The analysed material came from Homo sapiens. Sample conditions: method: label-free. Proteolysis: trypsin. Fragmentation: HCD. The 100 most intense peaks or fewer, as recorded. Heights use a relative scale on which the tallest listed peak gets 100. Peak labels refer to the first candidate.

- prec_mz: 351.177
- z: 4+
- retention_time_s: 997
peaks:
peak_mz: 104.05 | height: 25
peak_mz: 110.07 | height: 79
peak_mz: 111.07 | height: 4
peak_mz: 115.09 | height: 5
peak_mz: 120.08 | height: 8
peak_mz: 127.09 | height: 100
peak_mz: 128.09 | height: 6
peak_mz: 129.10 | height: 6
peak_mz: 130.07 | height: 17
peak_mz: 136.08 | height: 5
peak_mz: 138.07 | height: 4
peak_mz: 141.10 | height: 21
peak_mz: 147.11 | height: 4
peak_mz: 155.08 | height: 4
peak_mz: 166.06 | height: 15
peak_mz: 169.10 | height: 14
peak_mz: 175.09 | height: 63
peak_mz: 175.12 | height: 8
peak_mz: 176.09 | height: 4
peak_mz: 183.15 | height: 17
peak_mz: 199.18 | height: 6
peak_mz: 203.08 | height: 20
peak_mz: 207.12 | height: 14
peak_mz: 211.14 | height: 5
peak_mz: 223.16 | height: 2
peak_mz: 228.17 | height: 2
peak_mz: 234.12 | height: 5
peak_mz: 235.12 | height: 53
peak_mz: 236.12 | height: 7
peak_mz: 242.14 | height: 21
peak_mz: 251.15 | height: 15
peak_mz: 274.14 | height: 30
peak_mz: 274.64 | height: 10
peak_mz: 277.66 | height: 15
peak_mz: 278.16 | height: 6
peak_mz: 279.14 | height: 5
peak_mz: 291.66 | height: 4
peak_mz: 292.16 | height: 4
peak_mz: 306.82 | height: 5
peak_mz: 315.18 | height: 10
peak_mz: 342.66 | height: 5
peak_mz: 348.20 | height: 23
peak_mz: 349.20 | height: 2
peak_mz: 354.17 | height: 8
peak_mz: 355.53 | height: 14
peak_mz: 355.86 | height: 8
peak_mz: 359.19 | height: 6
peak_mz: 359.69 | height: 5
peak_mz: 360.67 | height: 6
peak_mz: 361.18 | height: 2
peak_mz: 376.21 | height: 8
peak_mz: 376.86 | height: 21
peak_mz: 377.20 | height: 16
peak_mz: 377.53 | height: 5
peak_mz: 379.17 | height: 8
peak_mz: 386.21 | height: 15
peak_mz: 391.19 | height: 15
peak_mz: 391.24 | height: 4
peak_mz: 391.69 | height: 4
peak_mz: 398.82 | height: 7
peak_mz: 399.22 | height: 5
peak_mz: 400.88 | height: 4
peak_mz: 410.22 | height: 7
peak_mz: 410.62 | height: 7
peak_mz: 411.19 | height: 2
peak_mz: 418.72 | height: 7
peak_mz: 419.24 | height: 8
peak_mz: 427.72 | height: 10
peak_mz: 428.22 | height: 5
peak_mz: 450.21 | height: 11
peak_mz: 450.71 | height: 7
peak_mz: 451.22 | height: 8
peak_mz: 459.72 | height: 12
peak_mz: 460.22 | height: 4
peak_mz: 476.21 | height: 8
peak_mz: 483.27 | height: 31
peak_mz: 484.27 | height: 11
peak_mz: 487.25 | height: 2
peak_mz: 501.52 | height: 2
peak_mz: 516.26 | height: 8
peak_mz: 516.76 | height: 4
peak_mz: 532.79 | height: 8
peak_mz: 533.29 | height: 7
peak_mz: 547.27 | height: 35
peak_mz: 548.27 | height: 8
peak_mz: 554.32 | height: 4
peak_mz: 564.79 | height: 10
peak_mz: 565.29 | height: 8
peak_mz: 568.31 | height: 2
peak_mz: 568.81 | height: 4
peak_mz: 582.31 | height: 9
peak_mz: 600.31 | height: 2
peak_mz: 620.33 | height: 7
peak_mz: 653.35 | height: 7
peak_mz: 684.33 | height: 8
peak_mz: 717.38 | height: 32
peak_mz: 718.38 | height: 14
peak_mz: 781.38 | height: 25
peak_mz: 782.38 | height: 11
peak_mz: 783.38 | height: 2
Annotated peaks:
175.12: y1 +R
379.17: y3 +GM[Oxidation]
450.21: y4 +A
547.27: y5 +P
274.14: y5(2+)
684.33: y6 +H
342.66: y6(2+)
781.38: y7 +P
391.19: y7(2+)
459.72: y8(2+) +H
306.82: y8(3+)
516.26: y9(2+) +L
564.79: y10(2+) +P
376.86: y10(3+)
600.31: y11(2+) +A
203.08: b2 +AM
315.18: y3-CH4SO
386.21: y4-CH4SO
483.27: y5-CH4SO
242.14: y5-CH4SO(2+)
620.33: y6-CH4SO
717.38: y7-CH4SO
359.19: y7-CH4SO(2+)
427.72: y8-CH4SO(2+)
532.79: y10-CH4SO(2+)
568.31: y11-CH4SO(2+)
175.09: a2
348.20: internal PLH
419.24: internal APLH
582.31: internal PLHPH
104.05: imm. M
110.07: imm. H
111.07: imm. H isotope
176.09: a2 isotope
274.64: y5(2+) isotope
349.20: internal PLH isotope
359.69: y7-CH4SO(2+) isotope
377.20: y10(3+) isotope
391.69: y7(2+) isotope
428.22: y8-CH4SO(2+) isotope
460.22: y8(2+) isotope
484.27: y5-CH4SO isotope
516.76: y9(2+) isotope
533.29: y10-CH4SO(2+) isotope
548.27: y5 isotope
565.29: y10(2+) isotope
718.38: y7-CH4SO isotope
782.38: y7 isotope
783.38: y7 2nd isotope
Best candidate: AMAPLHPHPAGM[Oxidation]R - 0.99
Formula: C60H96N20O15S2
Monoisotopic mass: 1400.6805 Da
Share of listed intensity explained: 58%
Backbone bonds with an ion: 10 of 12
Observed mass: 1400.679 Da
Order not fixed by the main ion series: A1-M2, G11-M12